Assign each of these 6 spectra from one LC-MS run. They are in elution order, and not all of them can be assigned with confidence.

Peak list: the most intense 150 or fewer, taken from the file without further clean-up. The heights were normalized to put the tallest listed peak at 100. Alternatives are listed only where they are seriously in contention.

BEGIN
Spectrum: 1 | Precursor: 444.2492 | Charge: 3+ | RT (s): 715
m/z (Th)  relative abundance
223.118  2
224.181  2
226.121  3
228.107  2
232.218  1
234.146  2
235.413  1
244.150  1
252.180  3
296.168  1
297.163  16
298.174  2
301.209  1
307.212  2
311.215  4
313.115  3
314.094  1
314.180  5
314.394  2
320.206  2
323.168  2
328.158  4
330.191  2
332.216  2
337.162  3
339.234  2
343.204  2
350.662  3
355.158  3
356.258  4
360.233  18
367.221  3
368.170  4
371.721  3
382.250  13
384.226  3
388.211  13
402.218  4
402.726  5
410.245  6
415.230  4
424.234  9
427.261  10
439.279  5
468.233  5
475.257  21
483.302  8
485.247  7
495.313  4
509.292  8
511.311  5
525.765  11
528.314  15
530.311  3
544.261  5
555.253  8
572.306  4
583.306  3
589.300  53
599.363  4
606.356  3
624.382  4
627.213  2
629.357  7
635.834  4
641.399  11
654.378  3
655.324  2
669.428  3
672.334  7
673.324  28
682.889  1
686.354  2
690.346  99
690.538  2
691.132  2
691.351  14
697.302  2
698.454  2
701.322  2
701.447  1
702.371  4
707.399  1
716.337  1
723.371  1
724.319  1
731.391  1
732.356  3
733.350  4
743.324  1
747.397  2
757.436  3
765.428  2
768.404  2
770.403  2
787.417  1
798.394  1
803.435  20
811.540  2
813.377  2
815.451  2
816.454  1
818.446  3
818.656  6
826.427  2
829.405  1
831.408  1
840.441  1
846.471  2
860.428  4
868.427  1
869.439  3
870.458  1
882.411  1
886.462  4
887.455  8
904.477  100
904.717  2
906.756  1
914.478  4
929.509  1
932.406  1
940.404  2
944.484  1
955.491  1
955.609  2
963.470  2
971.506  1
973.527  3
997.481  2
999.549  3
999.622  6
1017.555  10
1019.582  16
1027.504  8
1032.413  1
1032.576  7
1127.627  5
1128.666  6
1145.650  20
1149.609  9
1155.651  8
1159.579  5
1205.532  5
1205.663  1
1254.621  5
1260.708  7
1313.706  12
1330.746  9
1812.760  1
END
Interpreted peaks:
904.48  y8
690.35  y6
589.30  y5
673.32  y6-NH3
475.26  y4
1145.65  y10
803.44  y7
360.23  y3
528.31  b5
691.35  y6 iso1
641.40  b6
1017.56  y9
427.26  b4
509.29  y9++
887.46  y8-NH3
672.33  y6-H2O
410.25  b4-NH3
1127.63  y10-H2O
314.18  b3
402.22  y7++
886.46  y8-H2O
371.72  b7++
999.55  y9-H2O
337.16  y6-NH3++
343.20  y3-NH3
971.51  b9
296.17  b3-H2O
Assignment: ANKITITNDKGR
Estimated confidence: almost certain, 99%
Other possibilities: none

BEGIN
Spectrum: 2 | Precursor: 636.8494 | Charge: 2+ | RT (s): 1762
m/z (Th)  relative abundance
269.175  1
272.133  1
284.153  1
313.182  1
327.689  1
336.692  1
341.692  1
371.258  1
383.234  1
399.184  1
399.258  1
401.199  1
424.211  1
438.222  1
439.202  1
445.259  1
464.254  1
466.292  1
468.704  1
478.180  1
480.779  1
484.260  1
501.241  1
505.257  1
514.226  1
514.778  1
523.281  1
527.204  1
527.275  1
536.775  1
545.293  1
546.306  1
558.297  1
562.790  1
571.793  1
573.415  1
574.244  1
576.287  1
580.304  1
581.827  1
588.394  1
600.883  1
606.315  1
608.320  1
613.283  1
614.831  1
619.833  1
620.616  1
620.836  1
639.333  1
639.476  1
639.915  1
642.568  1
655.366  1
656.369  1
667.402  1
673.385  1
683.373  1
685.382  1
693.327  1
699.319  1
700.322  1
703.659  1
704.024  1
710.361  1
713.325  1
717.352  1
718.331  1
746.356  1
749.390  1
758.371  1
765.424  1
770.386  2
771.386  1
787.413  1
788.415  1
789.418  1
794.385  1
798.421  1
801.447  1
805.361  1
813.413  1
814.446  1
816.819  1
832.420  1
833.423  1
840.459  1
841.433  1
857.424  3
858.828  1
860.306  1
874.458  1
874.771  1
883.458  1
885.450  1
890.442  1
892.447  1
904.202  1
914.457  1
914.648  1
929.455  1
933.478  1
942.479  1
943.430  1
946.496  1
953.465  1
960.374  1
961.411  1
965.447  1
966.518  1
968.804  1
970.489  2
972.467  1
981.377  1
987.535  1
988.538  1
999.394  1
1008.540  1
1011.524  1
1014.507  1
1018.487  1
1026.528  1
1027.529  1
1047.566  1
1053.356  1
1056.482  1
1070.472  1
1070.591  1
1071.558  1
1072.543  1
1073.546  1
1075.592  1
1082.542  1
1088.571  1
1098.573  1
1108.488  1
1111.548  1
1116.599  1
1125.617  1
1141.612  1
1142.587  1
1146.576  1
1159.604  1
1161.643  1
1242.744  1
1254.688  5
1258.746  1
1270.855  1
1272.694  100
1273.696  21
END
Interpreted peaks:
1272.69  p
1273.70  p iso1
857.42  y7-NH3
770.39  y6-NH3
970.49  y8-NH3
874.46  y7
1141.61  y10-H2O
1088.57  y9
336.69  y5++
655.37  y5-NH3
1098.57  b10
987.54  y8
1070.59  y9-H2O
656.37  y5-NH3 iso1
445.26  y3
580.30  y10++
942.48  b9
787.41  y6
988.54  y8 iso1
1159.60  y10
399.26  b4
1142.59  y10-NH3
1071.56  y9-NH3
571.79  y10-NH3++
771.39  y6-NH3 iso1
Assignment: LATLSDQVNRR
Estimated confidence: about even, 60%
Other possibilities: another sequence or form - about even, 40%

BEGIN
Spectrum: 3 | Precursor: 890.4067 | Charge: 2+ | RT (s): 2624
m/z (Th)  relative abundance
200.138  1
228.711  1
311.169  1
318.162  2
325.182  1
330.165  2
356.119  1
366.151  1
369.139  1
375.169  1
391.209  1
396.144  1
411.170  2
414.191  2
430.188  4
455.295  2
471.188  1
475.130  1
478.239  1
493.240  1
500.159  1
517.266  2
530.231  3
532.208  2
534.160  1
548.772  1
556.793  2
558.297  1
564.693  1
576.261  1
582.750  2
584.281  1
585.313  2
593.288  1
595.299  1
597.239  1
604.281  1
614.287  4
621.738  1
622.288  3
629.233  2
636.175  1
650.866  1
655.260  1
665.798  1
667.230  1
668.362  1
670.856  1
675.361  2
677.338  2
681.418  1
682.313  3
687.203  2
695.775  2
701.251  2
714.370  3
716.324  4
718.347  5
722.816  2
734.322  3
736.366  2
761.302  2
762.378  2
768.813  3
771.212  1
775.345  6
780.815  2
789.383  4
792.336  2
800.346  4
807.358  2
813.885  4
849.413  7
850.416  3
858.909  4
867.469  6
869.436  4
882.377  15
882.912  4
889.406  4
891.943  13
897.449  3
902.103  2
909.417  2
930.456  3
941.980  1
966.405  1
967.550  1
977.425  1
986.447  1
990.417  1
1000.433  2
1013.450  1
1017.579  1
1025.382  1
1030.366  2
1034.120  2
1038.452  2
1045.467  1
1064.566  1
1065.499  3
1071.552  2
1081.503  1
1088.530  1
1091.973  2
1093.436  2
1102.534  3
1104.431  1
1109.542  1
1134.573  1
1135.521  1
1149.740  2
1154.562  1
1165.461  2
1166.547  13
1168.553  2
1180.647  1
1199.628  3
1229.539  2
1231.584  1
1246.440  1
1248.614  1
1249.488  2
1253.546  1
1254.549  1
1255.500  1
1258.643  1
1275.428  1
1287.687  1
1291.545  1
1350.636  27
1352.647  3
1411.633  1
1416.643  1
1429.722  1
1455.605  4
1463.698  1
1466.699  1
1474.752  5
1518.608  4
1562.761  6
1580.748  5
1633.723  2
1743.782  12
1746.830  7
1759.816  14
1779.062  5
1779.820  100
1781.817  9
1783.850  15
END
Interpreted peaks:
1779.82  p
1350.64  y12
1166.55  y10
849.41  y7
718.35  y6-NH3
430.19  b4
614.29  b6
622.29  y5
850.42  y7 iso1
1633.72  b15
200.14  y2-H2O
493.24  y4
604.28  y5-H2O
1045.47  b10
Assignment: ISNDPSPGYNIEQM(+15.99)AK
Estimated confidence: highly likely, 90%
Other possibilities: none

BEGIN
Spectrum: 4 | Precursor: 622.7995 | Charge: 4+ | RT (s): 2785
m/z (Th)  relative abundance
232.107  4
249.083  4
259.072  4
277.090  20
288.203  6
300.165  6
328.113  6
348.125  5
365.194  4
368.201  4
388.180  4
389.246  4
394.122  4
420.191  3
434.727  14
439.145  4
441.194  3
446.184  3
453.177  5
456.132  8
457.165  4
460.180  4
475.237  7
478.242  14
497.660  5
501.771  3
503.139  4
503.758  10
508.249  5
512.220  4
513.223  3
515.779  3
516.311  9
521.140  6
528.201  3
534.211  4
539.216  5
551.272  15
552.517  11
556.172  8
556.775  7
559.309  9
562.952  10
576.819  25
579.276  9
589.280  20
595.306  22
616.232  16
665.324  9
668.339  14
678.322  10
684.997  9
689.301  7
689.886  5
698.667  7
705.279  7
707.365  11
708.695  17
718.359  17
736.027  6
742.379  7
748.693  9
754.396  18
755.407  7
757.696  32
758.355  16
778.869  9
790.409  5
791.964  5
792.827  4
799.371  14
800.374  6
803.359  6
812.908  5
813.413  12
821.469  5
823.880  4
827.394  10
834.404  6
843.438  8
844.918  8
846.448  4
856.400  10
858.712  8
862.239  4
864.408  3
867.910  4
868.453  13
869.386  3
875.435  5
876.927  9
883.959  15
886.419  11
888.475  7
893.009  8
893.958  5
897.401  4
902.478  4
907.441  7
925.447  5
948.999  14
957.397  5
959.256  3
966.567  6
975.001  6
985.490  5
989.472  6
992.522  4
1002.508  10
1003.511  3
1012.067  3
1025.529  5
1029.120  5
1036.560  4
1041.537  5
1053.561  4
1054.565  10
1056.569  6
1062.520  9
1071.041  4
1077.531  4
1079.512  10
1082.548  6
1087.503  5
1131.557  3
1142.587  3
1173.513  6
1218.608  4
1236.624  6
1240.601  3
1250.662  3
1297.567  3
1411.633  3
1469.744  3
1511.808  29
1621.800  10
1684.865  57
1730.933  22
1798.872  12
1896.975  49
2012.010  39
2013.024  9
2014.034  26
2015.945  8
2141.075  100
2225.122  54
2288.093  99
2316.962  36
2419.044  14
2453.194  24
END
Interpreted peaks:
2141.08  y19
2288.09  y20
1684.87  y15
1896.98  y17
2012.01  y18
576.82  y10++
595.31  y16+++
754.40  y6
883.96  y16-NH3++
434.73  y7++
949.00  y17++
868.45  y7
2013.02  y18 iso1
1062.52  y19-NH3++
705.28  b6
834.40  y15-NH3++
300.17  internal GKN
790.41  y14-H2O++
348.13  b3
1071.04  y19++
1053.56  y9
446.18  internal SKDD
Assignment: AEM(+15.99)EDLVSSKDDVGKNVHELEK
Estimated confidence: highly likely, 90%
Other possibilities: none

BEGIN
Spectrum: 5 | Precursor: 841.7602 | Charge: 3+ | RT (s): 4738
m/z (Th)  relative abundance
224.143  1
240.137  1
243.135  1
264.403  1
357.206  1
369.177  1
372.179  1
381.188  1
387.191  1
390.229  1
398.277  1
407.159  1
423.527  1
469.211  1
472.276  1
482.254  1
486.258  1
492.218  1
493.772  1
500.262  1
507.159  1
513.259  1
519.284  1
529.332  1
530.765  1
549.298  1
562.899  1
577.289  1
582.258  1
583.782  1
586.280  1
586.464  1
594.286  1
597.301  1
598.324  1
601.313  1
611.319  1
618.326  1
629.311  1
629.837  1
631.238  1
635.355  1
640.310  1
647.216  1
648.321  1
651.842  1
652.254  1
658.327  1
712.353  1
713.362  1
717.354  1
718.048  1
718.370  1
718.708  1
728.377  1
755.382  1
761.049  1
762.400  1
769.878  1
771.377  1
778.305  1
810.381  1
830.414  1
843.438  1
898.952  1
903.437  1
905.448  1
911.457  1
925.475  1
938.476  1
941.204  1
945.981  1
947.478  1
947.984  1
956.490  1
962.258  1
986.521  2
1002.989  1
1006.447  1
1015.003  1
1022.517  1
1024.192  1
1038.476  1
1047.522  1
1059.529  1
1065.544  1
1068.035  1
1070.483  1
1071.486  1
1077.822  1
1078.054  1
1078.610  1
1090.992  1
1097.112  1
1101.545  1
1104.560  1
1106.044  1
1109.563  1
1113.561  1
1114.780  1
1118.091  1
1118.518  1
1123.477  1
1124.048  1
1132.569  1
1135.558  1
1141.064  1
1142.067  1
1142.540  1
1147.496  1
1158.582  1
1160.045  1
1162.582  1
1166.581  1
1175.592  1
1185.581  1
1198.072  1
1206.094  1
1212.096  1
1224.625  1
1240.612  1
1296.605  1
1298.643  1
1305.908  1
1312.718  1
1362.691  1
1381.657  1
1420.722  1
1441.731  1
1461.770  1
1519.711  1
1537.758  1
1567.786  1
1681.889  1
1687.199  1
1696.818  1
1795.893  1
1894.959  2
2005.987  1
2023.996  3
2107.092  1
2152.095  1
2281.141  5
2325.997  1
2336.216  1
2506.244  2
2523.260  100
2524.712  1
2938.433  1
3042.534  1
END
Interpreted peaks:
2523.26  p
2281.14  y19
2024.00  y17
1894.96  y16
986.52  y9
1537.76  b12
1795.89  y15
1696.82  y14
1567.79  y13
2152.10  y18
629.31  b5
728.38  b6
1420.72  y12
519.28  y5
2005.99  y17-H2O
493.77  y9++
648.32  y6
956.49  b8
761.05  y19+++
1141.06  y19++
1101.55  y10
938.48  b15++
1132.57  y19-NH3++
500.26  b4
601.31  a5
243.14  b2
482.25  b4-H2O
1002.99  b16++
372.18  b3
1166.58  b20-NH3++
1068.04  y18-NH3++
1022.52  b17-H2O++
472.28  a4
1240.61  y11-NH3
Assignment: LEEKEVVEFYRDPQLEGSLSR
Estimated confidence: highly likely, 90%
Other possibilities: none

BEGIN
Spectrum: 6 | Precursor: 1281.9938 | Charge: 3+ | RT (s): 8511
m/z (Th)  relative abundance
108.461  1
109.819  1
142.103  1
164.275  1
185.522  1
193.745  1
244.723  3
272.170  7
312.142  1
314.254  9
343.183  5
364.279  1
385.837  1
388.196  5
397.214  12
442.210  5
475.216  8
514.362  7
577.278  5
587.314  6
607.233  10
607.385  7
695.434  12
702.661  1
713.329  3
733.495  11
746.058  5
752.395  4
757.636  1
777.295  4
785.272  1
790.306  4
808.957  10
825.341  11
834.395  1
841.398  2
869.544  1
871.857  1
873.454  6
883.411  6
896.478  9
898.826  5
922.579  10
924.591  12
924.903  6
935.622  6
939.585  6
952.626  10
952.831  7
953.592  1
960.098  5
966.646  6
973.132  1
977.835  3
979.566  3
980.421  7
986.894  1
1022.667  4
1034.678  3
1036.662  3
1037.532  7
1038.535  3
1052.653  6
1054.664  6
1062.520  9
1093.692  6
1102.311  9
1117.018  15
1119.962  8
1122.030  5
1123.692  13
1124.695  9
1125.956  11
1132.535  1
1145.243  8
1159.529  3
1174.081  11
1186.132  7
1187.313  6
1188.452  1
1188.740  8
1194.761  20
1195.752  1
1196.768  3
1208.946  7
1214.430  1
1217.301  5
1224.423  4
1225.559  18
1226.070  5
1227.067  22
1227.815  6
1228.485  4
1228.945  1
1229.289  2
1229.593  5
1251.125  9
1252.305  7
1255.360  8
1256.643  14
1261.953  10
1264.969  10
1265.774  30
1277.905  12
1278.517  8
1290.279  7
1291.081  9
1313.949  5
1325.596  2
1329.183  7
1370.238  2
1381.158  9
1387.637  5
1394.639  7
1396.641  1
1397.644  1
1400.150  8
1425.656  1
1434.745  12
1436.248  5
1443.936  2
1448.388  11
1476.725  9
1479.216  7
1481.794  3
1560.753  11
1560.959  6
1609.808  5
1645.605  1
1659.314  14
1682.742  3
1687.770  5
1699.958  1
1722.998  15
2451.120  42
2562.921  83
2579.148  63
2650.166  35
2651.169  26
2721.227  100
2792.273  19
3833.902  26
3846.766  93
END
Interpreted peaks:
2721.23  y24
2579.15  y22
2650.17  y23
1265.77  b13
2651.17  y23 iso1
1194.76  b12
2792.27  y25
1225.56  y21++
1123.69  b11
1124.70  b11 iso1
939.59  b9
883.41  y15-NH3++
1052.65  b10
1226.07  y21++ iso1
1387.64  y25-H2O++
1034.68  b10-H2O
713.33  y11-NH3++
1325.60  y23++
1396.64  y25++
1425.66  y11-NH3
Assignment: TVLLSLQALLAAAEPDDPQDAVVANQYKQNPEM(+15.99)FK
Estimated confidence: about even, 60%
Other possibilities: another sequence or form - about even, 40%

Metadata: The sample analysed here came from Homo sapiens. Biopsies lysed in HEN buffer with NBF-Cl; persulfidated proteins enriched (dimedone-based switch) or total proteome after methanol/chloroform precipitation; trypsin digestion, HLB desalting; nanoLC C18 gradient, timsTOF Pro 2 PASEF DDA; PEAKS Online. Sample details: material: esophageal biopsy. Cleaved with trypsin. What were the spectra measured on? timsTOF Pro 2.